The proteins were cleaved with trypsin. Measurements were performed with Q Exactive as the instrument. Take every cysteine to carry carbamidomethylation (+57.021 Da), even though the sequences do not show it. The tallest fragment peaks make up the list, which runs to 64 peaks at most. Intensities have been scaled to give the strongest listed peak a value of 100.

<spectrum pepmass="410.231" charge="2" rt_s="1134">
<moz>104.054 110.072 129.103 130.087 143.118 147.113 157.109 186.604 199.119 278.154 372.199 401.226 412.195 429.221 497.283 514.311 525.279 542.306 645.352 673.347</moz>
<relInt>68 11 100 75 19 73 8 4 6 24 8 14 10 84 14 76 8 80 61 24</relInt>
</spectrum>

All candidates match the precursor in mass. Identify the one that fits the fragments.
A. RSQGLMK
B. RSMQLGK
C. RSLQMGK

RSQGLMK, option A.

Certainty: 98%
Annotated peaks: 147.113 (y1); 278.154 (y2); 372.199 (b3); 429.221 (b4); 542.306 (b5); 673.347 (b6); 129.103 (y1-H2O); 130.087 (y1-NH3); 412.195 (b4-NH3); 525.279 (b5-NH3); 514.311 (a5); 645.352 (a6); 401.226 (p-H2O^2+); 104.054 (immonium M)